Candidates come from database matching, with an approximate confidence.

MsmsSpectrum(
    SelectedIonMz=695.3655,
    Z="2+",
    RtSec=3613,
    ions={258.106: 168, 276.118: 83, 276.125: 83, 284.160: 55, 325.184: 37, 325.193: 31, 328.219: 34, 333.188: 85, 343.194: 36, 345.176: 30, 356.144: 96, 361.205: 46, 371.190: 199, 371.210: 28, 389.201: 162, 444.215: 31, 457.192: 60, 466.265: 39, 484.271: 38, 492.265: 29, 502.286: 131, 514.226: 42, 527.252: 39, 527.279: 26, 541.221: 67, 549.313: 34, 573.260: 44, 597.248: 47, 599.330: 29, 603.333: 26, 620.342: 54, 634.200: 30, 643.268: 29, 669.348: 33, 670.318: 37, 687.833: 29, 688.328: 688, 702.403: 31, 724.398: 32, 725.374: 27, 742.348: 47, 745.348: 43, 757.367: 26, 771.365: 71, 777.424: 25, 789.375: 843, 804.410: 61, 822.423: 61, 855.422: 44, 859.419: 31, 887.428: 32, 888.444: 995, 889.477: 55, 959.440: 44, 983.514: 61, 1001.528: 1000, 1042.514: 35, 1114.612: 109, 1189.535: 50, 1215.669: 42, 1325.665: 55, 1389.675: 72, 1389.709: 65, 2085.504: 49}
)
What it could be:
1) SSTIIVTPEEWK, probability 99%
Modified residues: none
Molecular formula: C63H100N14O21
Mass error: -1.7 ppm
Matched intensity: 75%
Cleavages seen: 7 of 11
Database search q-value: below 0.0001
From protein: H-2 class I histocompatibility antigen, Q9 alpha chain-like (LOC109062694, A0A9R0AKB3)
Position in protein: 255-266
Neutral mass: 1388.716 Da
Residues whose order the peaks leave open: P8-E10, W11-K12
Peak identities: y8 (1001.528), y7 (888.444), y6 (789.375), y5 (688.328), b4-H2O (371.190), b3-H2O (258.106), b4 (389.201), b5 (502.286), y9 (1114.612), PEE internal (356.144), y2 (333.188), b3 (276.118), y6-H2O (771.365), y8-H2O (983.514), TPEE internal (457.192), a4 (361.205), y4-H2O (573.260), y10 (1215.669), b5-H2O (484.271), y5-H2O (670.318), b7 (702.403), y8-H2O 2+ (492.265), y10-H2O 2+ (599.330)

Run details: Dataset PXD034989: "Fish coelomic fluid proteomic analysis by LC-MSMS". Digestion was done with trypsin. The mass spectrometer used for acquisition was timsTOF Pro.